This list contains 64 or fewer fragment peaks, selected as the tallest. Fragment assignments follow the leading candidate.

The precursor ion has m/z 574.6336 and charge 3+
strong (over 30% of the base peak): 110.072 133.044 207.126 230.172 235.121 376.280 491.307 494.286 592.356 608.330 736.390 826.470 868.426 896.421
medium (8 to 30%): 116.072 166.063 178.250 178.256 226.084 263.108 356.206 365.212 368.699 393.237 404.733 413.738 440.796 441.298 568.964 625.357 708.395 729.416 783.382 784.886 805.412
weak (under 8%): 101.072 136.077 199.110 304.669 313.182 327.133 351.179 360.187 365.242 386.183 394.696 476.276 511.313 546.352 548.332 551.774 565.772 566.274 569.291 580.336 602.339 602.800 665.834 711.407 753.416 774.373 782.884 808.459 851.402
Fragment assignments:
y1+ +K(tmt)	376.280
y2+ +D	491.307
y3+ +T	592.356
y4+ +H	729.416
y4++	365.212
y5+ +P	826.470
y5++	413.738
b1+ +(tmt)-Y	393.237
b2+ +T	494.286
b3+ +N	608.330
b4+ +Q	736.390
b5+ +C(cam)	896.421
b7++ +PH	565.772
y4-H2O+	711.407
y4-H2O++	356.206
y5-H2O+	808.459
y5-H2O++	404.733
b2-H2O+	476.276
a1+	365.242
a3+	580.336
a4+	708.395
a5+	868.426
internal-PH-CO	207.126
internal-PH	235.121
imm Q	101.072
imm H	110.072
imm C(cam)	133.044
imm Y	136.077
intact tag	230.172
b7++ M+1	566.274
Candidate: (tmt)-YTNQC(cam)PHTDK(tmt)
Match confidence: firm
Modifications: a TMT 6/10/11-plex tag on the N-terminus, carbamidomethylation on C5 and a TMT 6/10/11-plex tag on K10; Elemental formula: C68[13C]8H118N18[15N]2O23S; Mass error: +10.5 ppm; Matched intensity: 74%; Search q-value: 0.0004; Taxon: Desulfitobacterium hafniense; Neutral mass: 1720.879 Da; Peptide ends: one end was not made by the enzyme; Residues whose order the peaks leave open: none

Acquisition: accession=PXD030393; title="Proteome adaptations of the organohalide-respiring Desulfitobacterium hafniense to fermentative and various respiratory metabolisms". The sample comes from Desulfitobacterium hafniense DCB-2. The sample: strain: DCB-2; material: cells; extract: OFF-Gel peptide fraction; fraction: 09. The protease used was trypsin. Spectra from Orbitrap Fusion Lumos, fragmentation method HCD.